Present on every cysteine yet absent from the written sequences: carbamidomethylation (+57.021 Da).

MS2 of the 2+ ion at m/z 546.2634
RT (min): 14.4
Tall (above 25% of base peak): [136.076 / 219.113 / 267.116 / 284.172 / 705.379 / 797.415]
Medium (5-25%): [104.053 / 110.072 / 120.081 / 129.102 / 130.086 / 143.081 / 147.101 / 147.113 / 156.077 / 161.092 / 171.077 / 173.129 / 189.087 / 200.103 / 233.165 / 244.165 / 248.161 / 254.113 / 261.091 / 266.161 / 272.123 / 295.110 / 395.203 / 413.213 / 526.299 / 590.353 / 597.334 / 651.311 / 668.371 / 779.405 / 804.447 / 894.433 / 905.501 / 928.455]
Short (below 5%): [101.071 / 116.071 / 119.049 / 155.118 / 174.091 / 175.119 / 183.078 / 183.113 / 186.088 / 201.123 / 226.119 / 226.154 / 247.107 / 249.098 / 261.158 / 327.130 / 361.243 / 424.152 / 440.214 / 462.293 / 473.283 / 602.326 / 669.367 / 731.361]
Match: YMEAALEHK, probability 0.99
Mods: none
Elemental formula: C48H74N12O15S
Theoretical neutral mass: 1090.5117 Da
Cleavages seen: 8 of 8
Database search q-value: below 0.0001
From protein: Dynein-1-beta heavy chain, flagellar inner arm I1 complex (DHC10, Q9MBF8)
Taxon: Chlamydomonas reinhardtii
Precursor neutral mass: 1090.512 Da
Order not shown by the fragments: none
Marked peaks:
267.116: a2
136.076: imm. Y
284.172: y2
797.415: y7
668.371: y6
129.102: y1-H2O
266.161: y2-H2O
272.123: int. EAA
110.072: imm. H
295.110: b2
779.405: y7-H2O
928.455: y8
147.113: y1
413.213: y3
597.334: y5
261.091: int. ME
395.203: y3-H2O
254.113: int. EAA-H2O
143.081: int. AA
104.053: imm. M
130.086: y1-NH3
526.299: y4
424.152: b3

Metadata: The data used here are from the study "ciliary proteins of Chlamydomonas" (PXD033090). The material is from Chlamydomonas reinhardtii. The sample: strain: 21gr (CC-1690, mt+); genotype: wild type; material: cilia. For digestion, trypsin was used. Recorded with HCD fragmentation (instrument: Q Exactive HF).